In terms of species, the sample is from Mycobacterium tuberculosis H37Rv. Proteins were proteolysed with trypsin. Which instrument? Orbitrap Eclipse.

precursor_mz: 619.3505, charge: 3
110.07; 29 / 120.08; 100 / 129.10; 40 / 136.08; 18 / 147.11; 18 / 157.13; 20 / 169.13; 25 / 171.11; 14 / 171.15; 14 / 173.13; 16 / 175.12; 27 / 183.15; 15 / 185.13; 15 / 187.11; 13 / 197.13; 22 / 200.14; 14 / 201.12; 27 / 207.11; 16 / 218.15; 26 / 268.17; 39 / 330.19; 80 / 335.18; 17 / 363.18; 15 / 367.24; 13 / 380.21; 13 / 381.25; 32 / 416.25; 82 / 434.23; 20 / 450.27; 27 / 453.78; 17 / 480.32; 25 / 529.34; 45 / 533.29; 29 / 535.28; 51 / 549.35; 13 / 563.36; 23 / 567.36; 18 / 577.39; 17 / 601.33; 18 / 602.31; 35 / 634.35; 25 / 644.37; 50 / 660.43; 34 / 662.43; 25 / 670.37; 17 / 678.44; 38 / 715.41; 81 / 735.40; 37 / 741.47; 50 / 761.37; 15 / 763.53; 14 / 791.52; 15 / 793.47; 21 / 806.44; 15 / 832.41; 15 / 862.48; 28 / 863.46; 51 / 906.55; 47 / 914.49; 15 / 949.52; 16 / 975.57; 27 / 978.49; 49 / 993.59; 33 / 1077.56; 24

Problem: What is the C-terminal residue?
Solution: K = lysine.

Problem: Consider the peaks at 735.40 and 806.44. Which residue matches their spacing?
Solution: The residue matching the gap of 71.04 is alanine (A), residue mass 71.04.

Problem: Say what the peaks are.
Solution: y1 147.11; y2 218.15; y4 434.23; y5 535.28; y6 634.35; y7 735.40; y8 806.44; y9 863.46; y10 978.49; y11 1077.56; b2 187.11; b6 567.36; b10 993.59; y1-H2O 129.10; y2-H2O 200.14; y2-NH3 201.12; b6-H2O 549.35; b7-H2O 662.43; int(PVA) 268.17; int(LPVA) 381.25; int(PVALV) 480.32

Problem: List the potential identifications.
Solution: VSLPVALVVDGATVTTDAK
Chance of being right: 99%
Other contenders: -
Further peaks fit a co-eluting peptide: LPRPLTLDSFADLPTAK, 3+, precursor 619.02. Ions: y4 416.25; y5 529.34; b5 577.39; y6 644.37; b6 678.44; y7 715.41; b7 791.52; y8 862.48; b8 906.55